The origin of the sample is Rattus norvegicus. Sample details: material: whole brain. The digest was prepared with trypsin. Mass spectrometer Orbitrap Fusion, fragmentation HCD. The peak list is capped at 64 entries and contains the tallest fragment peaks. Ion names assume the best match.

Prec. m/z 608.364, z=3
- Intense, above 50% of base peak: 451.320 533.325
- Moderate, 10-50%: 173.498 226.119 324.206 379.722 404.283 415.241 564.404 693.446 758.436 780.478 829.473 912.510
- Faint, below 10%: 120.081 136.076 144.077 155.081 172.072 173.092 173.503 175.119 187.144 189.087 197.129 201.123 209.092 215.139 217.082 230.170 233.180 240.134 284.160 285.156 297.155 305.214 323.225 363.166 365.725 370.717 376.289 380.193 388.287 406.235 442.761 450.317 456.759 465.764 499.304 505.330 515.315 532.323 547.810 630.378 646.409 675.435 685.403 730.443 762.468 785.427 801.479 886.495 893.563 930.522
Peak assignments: 451.320 (y1 +K(+304.21)), 564.404 (y2 +I), 693.446 (y3 +E), 780.478 (y4 +S), 893.563 (y5 +I), 404.283 (b1 +(+304.21)-V), 533.325 (b2 +E), 630.378 (b3 +P), 758.436 (b4 +Q), 829.473 (b5 +A), 930.522 (b6 +T), 675.435 (y3-H2O), 762.468 (y4-H2O), 515.315 (b2-H2O), 912.510 (b6-H2O), 376.289 (a1), 505.330 (a2), 730.443 (a4), 801.479 (a5), 155.081 (internal AT-H2O), 173.092 (internal AT), 187.144 (internal TI-CO), 189.087 (internal SE-CO), 197.129 (internal TI-H2O), 201.123 (internal IS), 215.139 (internal TI), 217.082 (internal SE), 226.119 (internal PQ), 297.155 (internal PQA), 305.214 (whole tag)
Peptide call: (+304.21)-VEPQATISEIK(+304.21)
How sure: secure
Lower-ranked matches: none close
Formula: C69[13C]14H141N15[15N]4O25; Calculated mass: 1822.0697 Da; Backbone bonds with an ion: 10 of 10; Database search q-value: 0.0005; Organism: Rattus norvegicus; Measured neutral mass: 1822.070 Da; Residues the ladder does not order: none